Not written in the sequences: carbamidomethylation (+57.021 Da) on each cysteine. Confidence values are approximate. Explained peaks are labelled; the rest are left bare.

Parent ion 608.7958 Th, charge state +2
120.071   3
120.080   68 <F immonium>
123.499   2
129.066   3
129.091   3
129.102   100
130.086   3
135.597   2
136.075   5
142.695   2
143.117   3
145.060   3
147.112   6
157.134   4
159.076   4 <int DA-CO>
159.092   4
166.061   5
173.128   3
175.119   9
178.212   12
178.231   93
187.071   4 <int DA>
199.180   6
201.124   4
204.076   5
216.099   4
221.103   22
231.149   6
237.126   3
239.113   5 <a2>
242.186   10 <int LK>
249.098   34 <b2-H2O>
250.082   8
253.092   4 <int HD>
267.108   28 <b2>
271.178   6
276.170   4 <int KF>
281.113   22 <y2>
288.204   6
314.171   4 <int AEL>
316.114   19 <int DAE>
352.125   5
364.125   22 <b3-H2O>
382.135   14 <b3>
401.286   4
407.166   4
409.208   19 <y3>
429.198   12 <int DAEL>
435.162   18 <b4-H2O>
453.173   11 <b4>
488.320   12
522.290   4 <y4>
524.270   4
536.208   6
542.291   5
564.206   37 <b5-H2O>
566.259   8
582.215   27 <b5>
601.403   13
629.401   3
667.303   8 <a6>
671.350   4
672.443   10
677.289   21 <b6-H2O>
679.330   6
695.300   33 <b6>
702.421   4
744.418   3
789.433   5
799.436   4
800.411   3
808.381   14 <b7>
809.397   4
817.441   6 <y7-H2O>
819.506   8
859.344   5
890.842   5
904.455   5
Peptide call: EHDAELLKFD
Conf.: very strong, 99%
Modified residues: none
Precursor mass error: -0.1 ppm
Share of listed intensity explained: 49%
Bonds covered: 7 of 9
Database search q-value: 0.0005
Residues the ladder does not order: E1-H2, F9-D10

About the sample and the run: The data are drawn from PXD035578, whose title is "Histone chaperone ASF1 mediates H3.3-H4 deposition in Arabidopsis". The sample analysed here came from Arabidopsis thaliana. The sample: strain: Col-0; method: IP-MS, 140 min gradient, Orbitrap. For digestion, trypsin was used. Fragmentation type: HCD.